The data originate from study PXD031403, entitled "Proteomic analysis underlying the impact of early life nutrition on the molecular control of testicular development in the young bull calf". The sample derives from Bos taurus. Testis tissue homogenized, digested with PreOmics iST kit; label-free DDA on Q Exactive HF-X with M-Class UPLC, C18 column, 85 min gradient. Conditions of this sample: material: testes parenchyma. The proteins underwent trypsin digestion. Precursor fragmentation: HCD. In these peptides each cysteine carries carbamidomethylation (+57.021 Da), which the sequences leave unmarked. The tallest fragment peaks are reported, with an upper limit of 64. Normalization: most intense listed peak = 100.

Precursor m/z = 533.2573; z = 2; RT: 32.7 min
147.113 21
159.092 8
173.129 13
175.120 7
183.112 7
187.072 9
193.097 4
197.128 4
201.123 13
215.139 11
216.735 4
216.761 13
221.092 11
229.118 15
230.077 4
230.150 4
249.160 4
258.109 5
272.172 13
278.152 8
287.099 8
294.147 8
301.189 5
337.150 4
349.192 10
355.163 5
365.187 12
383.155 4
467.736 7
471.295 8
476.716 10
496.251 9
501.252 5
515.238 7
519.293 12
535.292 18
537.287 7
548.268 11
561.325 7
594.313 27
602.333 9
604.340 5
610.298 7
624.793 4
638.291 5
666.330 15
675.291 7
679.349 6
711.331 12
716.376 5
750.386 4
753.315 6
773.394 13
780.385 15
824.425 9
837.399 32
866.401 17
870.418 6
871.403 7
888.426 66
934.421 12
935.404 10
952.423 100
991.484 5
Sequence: IN[Deamidated]GNMGLAM[Oxidation]K 90%; else IN[Deamidated]GNM[Oxidation]GLAMK 10%
The fragments leave the site open.
PTMs: deamidation on N2 and oxidation on M9
Chemical formula: C43H76N12O15S2
Calculated mass: 1064.4995 Da
Precursor error: +0.6 ppm
Explained intensity: 53%
Backbone bonds with an ion: 8 of 9
Source protein: Sterol carrier protein 2 (SCP2, P07857)
Protein positions: 521-530
Residues whose order the peaks leave open: G6-L7
Assignments (first sequence): 147.113: y1, 201.123: a2, 229.118: b2, 230.150: y2-CH4SO, 287.099: int. N[Deamidated]GN, 294.147: y2, 301.189: y3-CH4SO, 365.187: y3, 383.155: b4-NH3, 471.295: y5-CH4SO, 476.716: y9^2, 535.292: y5, 602.333: y6-CH4SO, 666.330: y6, 716.376: y7-CH4SO, 773.394: y8-CH4SO, 780.385: y7, 837.399: y8, 888.426: y9-CH4SO, 935.404: y9-NH3, 952.423: y9